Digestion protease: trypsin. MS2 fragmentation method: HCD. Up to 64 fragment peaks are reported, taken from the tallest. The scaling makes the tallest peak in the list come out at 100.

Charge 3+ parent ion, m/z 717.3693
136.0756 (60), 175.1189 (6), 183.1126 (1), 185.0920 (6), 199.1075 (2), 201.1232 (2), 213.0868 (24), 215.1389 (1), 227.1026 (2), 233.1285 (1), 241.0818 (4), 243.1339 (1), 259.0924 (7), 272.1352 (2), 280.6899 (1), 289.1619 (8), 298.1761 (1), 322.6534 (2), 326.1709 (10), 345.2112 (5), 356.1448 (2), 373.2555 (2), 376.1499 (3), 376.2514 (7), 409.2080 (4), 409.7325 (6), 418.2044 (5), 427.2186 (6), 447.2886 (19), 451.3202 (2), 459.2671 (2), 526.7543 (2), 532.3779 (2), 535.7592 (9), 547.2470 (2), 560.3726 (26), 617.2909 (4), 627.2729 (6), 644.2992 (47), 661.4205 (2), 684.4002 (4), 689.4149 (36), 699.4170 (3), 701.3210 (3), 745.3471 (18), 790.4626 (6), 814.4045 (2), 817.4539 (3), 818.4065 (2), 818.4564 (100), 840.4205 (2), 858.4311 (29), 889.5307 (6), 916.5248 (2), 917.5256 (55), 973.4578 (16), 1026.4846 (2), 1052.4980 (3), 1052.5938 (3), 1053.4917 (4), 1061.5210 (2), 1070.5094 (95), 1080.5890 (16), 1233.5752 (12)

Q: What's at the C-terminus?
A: Arginine [R].

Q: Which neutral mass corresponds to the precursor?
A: Take the m/z, subtract 1.00728, multiply what remains by 3, and you get 2149.086 Da.

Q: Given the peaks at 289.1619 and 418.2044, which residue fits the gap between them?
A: That is a gap of 129.0425, so it matches glutamate (E) (residue mass 129.0426).

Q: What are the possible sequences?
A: [TMTpro]-AALEEVYPDLTPEENR (99%)

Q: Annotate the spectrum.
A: 818.4564 (b5) | 1070.5094 (y9) | 136.0756 (imm. Y) | 917.5256 (b6) | 644.2992 (y5) | 689.4149 (b4) | 858.4311 (y7) | 560.3726 (b3) | 213.0868 (int. PD) | 447.2886 (b2) | 745.3471 (y6) | 1080.5890 (b7) | 973.4578 (y8) | 1233.5752 (y10) | 326.1709 (int. PDL) | 535.7592 (y9^2) | 289.1619 (y2) | 376.2514 (b1) | 259.0924 (int. EE) | 175.1189 (y1) | 427.2186 (int. PDLT) | 790.4626 (a5) | 889.5307 (a6) | 185.0920 (int. PD-CO) | 627.2729 (y5-NH3) | 418.2044 (y3) | 241.0818 (int. EE-H2O) | 1053.4917 (y9-NH3) | 617.2909 (y10^2) | 1052.5938 (a7) | 376.1499 (int. YPD) | 1052.4980 (y9-H2O) | 322.6534 (y5^2) | 526.7543 (y9-H2O^2) | 272.1352 (y2-NH3) | 547.2470 (y4) | 532.3779 (a3) | 840.4205 (y7-H2O) | 356.1448 (int. PEE) | 227.1026 (int. PE) | 661.4205 (a4) | 199.1075 (int. TP) | 243.1339 (int. LE) | 215.1389 (int. LT)

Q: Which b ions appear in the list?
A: b1, b2, b3, b4, b5, b6 and b7.

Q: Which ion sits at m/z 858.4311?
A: The ion y7 accounts for m/z 858.4311: the last 7 residues (LTPEENR), charge 1+.

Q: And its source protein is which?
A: 5'-3' exoribonuclease 2 (Xrn2, Q9DBR1), residues 660 to 675.